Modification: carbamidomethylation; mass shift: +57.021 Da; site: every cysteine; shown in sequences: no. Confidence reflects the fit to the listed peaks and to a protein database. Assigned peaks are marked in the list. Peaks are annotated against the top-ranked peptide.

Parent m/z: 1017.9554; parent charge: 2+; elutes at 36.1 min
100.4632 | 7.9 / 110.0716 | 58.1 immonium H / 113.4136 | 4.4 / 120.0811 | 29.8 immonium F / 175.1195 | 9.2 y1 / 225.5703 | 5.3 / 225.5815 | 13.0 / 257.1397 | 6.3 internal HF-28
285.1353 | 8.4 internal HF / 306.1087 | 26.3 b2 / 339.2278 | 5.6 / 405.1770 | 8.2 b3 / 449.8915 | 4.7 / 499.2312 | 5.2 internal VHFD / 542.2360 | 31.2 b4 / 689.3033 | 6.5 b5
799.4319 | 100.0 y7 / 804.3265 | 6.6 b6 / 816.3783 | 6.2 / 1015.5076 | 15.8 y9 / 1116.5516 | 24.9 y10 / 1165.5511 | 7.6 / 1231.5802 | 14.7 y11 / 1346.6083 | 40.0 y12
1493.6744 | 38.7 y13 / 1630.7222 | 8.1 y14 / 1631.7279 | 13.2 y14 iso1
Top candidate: (+43.01)-DFVHFDDTSEPPTETVR 0.85
Modifications: carbamylation on the N-terminus
Formula: C88H127N23O33
Share of listed intensity explained: 89%
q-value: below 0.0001
Precursor neutral mass: 2033.896 Da
Order not fixed by the main ion series: D1-F2, S9-E10, P11-V16

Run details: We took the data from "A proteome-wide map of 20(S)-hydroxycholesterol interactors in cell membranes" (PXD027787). Species of origin: Mus musculus. Recorded for this sample: strain: NIH3T3; material: cell lysate; extract: biotinylated 20(S)-hydroxycholesterol probe pulldown. The digest was prepared with trypsin. Fragmentation = HCD.